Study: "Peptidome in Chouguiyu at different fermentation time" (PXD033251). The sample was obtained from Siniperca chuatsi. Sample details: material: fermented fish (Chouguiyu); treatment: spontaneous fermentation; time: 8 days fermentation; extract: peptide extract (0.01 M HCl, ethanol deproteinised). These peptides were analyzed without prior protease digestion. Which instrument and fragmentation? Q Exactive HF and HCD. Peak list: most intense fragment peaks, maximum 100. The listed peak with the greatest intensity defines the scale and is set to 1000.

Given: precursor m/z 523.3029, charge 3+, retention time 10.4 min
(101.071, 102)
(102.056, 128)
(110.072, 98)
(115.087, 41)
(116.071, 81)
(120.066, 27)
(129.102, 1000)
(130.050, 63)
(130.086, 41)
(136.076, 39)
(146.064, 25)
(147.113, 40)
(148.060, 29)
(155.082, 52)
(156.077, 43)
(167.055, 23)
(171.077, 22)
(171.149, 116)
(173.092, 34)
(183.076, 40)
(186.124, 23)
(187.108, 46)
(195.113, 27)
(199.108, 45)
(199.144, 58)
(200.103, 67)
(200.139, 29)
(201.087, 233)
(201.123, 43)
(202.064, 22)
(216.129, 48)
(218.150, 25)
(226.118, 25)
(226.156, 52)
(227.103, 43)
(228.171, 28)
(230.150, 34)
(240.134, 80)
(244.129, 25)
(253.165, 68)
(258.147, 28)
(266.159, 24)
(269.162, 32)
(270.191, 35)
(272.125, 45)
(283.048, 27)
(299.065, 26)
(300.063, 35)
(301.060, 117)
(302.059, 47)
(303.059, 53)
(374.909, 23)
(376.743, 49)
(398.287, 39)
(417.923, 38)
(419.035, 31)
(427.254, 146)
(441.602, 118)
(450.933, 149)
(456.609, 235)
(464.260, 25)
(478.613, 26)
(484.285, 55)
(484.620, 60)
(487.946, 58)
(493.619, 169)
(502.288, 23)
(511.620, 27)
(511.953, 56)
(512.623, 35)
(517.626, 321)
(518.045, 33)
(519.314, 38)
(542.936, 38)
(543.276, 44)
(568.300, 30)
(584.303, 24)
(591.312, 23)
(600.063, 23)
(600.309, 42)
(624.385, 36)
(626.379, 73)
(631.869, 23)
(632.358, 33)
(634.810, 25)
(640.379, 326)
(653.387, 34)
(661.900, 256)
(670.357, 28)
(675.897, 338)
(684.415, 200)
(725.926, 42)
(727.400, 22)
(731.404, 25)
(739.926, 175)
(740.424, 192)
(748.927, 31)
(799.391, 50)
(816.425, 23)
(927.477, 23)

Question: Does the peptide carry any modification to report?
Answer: No reportable modification.

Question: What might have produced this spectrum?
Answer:
1. LRKPEKERIEAQA | almost certain

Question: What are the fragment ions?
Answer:
675.90	b11(2+)
640.38	b10(2+)
517.63	parent-17(3+)
201.09	y2-17
740.42	b12(2+)+i
739.93	b12(2+)
102.06	imm. E
101.07	imm. Q
253.17	b2-17
200.10	y2-18
799.39	y7-17
376.74	b6(2+)
272.13	y3-17
398.29	b3
519.31	b8(2+)
624.39	b5
270.19	b2
670.36	y6-17
631.87	b10-17(2+)
816.43	y7